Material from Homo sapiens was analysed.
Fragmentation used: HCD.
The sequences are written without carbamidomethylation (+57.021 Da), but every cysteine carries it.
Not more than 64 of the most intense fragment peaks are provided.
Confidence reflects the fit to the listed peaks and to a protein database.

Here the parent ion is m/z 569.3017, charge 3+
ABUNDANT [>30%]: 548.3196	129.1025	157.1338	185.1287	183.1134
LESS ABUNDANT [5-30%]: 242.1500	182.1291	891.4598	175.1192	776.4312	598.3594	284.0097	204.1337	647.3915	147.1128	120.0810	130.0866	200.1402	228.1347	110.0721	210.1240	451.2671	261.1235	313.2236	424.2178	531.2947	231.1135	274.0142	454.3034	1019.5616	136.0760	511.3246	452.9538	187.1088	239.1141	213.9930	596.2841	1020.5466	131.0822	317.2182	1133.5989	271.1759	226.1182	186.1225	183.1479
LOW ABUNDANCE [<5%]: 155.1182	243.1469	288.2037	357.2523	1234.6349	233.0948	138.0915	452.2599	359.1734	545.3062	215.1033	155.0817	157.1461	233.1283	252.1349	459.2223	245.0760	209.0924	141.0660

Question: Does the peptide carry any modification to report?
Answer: No, none.

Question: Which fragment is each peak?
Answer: 175.1192 y1 +R; 288.2037 y2 +L; 451.2671 y3 +Y; 548.3196 y4 +P; 647.3915 y5 +V; 776.4312 y6 +E; 891.4598 y7 +D; 1019.5616 y8 +K; 1133.5989 y9 +N; 1234.6349 y10 +T; 185.1287 b2 +IA; 242.1500 b3 +G; 271.1759 y2-NH3; 531.2947 y4-NH3; 157.1338 a2; 228.1347 int. AGV; 233.0948 int. MT; 233.1283 int. PY-CO; 243.1469 int. NK; 245.0760 int. DE; 261.1235 int. PY; 359.1734 int. AGVM; 459.2223 int. TNKD; 136.0760 immonium Y

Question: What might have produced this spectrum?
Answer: IAGVMTNKDEVPYLR [near certain]

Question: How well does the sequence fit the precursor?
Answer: Expected m/z 569.3029; deviation -2.1 ppm.

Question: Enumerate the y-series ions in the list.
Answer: y1, y2, y3, y4, y5, y6, y7, y8, y9 and y10.

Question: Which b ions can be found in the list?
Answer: b2 and b3.